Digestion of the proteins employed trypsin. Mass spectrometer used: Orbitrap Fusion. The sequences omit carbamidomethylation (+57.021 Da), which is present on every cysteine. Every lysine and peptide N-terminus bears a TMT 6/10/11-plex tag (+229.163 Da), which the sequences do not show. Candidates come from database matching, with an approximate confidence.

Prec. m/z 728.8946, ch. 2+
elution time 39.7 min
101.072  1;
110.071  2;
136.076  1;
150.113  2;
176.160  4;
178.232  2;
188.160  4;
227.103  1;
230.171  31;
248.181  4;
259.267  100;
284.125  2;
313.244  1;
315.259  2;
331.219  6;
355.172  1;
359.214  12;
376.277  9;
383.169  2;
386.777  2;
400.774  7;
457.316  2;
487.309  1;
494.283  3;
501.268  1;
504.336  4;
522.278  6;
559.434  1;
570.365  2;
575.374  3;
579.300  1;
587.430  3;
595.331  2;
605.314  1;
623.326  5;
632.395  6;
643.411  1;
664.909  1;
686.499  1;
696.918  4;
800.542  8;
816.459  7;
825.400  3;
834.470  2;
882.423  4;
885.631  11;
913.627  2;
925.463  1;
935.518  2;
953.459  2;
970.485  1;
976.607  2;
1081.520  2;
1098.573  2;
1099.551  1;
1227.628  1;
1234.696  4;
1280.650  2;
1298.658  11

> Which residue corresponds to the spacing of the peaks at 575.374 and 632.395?
The distance between the peaks is 57.021, which fits the residue mass of glycine (G), 57.021.

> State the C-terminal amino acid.
K (lysine).

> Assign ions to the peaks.
y1 (376.28), y2 (504.34), y3 (575.37), y4 (632.40), y5 (834.47), y6 (935.52), y7 (1098.57), b1 (359.21), b2 (522.28), b3 (623.33), b4 (825.40), b5 (882.42), b6 (953.46), b7 (1081.52), y2-NH3 (487.31), b3-H2O (605.31), a1 (331.22), a2 (494.28), a3 (595.33), a6 (925.46), imm(Q) (101.07), imm(Y) (136.08), tag ion (230.17)

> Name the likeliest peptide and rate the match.
EYTW(+15.99)GAQK
How sure: 0.90